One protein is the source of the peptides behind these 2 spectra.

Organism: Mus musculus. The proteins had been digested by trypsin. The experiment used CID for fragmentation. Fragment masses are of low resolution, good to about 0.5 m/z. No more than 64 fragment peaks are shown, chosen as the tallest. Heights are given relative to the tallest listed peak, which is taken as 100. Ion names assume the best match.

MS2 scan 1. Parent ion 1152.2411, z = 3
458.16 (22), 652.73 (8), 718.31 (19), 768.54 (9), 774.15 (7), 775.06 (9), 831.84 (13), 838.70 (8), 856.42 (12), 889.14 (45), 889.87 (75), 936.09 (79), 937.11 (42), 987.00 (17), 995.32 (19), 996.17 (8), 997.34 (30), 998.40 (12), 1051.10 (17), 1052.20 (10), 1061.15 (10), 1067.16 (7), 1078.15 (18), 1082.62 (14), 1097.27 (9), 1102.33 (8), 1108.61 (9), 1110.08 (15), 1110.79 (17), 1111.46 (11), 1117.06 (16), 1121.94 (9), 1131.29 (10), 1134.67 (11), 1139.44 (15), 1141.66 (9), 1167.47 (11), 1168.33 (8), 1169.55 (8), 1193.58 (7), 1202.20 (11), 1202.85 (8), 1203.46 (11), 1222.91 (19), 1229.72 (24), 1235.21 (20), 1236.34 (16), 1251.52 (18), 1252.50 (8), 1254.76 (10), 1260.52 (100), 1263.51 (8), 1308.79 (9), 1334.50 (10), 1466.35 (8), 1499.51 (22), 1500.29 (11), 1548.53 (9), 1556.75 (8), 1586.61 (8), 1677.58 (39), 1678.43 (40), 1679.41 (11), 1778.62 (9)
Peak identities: 1260.52 is b21++; 936.09 is y8; 889.87 is b14++; 937.11 is y8 isotope; 1678.43 is y15 isotope; 1677.58 is y15; 997.34 is b7; 1229.72 is y22++; 458.16 is b2; 1499.51 is y27++; 1235.21 is y11; 718.31 is b11++; 995.32 is b16++; 1110.79 is b18++; 1051.10 is y9; 1236.34 is y11 isotope; 1139.44 is a9; 831.84 is b13++; 998.40 is b7 isotope; 1202.20 is b20++; 1167.47 is b9; 1061.15 is b17++; 1052.20 is y9 isotope; 1334.50 is y12; 1548.53 is b12; 775.06 is b12++; 1308.79 is b22++; 1168.33 is b9 isotope; 1556.75 is y28++; 652.73 is b10++; 1193.58 is b20-H2O++
Candidates:
1) (tmt)-IDPLTLDGLHMLNDPDMVLADPATEDTFR (confidence 0.99)

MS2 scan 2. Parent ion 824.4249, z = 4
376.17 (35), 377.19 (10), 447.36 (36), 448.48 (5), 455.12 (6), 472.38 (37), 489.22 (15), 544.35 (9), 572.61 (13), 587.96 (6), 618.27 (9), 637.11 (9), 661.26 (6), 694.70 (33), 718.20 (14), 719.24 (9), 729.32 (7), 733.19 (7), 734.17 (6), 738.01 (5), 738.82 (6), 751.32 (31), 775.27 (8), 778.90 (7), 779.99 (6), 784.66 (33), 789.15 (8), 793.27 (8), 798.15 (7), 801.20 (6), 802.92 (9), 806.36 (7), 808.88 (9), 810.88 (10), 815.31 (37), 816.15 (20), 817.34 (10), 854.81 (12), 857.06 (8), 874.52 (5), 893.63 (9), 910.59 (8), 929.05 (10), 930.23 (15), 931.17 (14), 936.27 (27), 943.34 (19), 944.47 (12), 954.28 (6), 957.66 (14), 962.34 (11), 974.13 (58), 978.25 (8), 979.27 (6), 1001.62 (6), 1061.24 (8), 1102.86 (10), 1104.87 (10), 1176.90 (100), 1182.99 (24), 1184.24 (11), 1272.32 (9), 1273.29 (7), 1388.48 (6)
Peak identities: 1176.90 is b20++; 472.38 is y6++ or b2; 376.17 is y1; 694.70 is b12++; 1182.99 is y19++; 943.34 is y6; 489.22 is y2; 944.47 is y6 isotope; 1102.86 is b19++; 1104.87 is y17++; 377.19 is y1 isotope; 544.35 is b9++; 618.27 is y3; 802.92 is b14-H2O++; 1061.24 is y16++; 910.59 is y13++; 733.19 is y4; 1388.48 is b12
Candidates:
1) (tmt)-ELSSTLAGVSDVSFDSDHQFPLDELK(tmt) (confidence 0.99)

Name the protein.
CREB-regulated transcription coactivator 1 (Crtc1, Q68ED7).

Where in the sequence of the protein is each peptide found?
ELSSTLAGVSDVSFDSDHQFPLDELK (572-597), IDPLTLDGLHMLNDPDMVLADPATEDTFR (598-626).

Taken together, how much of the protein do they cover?
Residue count: 55 covered of 630 total (9%).